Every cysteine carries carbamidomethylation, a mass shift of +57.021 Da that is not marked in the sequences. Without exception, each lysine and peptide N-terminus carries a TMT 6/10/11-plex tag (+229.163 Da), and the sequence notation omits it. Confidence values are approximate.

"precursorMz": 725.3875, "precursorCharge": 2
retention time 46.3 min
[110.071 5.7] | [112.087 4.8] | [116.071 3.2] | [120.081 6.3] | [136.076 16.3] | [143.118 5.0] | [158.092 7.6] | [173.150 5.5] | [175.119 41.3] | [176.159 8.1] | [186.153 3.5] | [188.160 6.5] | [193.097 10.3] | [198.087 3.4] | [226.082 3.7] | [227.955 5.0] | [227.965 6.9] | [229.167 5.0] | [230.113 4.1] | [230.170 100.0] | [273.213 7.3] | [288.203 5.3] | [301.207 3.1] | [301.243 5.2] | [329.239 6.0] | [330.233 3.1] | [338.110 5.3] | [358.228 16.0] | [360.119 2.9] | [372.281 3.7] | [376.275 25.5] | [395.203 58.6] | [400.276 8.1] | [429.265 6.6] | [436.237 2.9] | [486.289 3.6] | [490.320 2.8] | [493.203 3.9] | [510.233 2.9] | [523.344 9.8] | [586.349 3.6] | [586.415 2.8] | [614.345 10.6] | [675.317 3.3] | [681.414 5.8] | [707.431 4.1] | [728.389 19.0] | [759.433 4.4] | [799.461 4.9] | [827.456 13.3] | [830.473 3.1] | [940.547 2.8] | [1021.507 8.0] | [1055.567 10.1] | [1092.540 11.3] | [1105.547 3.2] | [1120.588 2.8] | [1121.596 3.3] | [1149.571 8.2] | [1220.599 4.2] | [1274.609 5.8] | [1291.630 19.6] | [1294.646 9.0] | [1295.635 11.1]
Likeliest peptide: QAGQNVIDGYR
P(correct): 99%
Modifications: only the fixed ones
Formula: C59[13C]4H101N18[15N]O20
Calculated mass: 1448.7575 Da
Precursor mass error: +2.0 ppm
Intensity explained: 57%
Bonds covered: 9 of 10
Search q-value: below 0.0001
Taxon: Drosophila melanogaster
Stretches of unproven order: G9-Y10
Peak assignments:
[110.071 5.7] ? | [112.087 4.8] imm R-NH3 | [116.071 3.2] ? | [120.081 6.3] ? | [136.076 16.3] imm Y | [143.118 5.0] ? | [158.092 7.6] y1-NH3 | [173.150 5.5] ? | [175.119 41.3] y1 | [176.159 8.1] ? | [186.153 3.5] ? | [188.160 6.5] ? | [193.097 10.3] ? | [198.087 3.4] ? | [226.082 3.7] ? | [227.955 5.0] ? | [227.965 6.9] ? | [229.167 5.0] ? | [230.113 4.1] ? | [230.170 100.0] intact tag | [273.213 7.3] ? | [288.203 5.3] ? | [301.207 3.1] ? | [301.243 5.2] ? | [329.239 6.0] ? | [330.233 3.1] a1 | [338.110 5.3] ? | [358.228 16.0] b1 | [360.119 2.9] ? | [372.281 3.7] ? | [376.275 25.5] ? | [395.203 58.6] y3 | [400.276 8.1] ? | [429.265 6.6] b2 | [436.237 2.9] ? | [486.289 3.6] b3 | [490.320 2.8] ? | [493.203 3.9] y4-NH3 | [510.233 2.9] y4 | [523.344 9.8] ? | [586.349 3.6] a4 | [586.415 2.8] ? | [614.345 10.6] b4 | [675.317 3.3] ? | [681.414 5.8] ? | [707.431 4.1] ? | [728.389 19.0] b5 | [759.433 4.4] ? | [799.461 4.9] a6 | [827.456 13.3] b6 | [830.473 3.1] ? | [940.547 2.8] b7 | [1021.507 8.0] y9 | [1055.567 10.1] b8 | [1092.540 11.3] y10 | [1105.547 3.2] ? | [1120.588 2.8] ? | [1121.596 3.3] ? | [1149.571 8.2] ? | [1220.599 4.2] ? | [1274.609 5.8] ? | [1291.630 19.6] ? | [1294.646 9.0] ? | [1295.635 11.1] ?

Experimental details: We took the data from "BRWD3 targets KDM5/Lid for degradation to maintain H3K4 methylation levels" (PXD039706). Sample: Drosophila melanogaster. Proteins were cut into peptides with trypsin. Mass spectrometer: Orbitrap Fusion. Fragmentation method: HCD.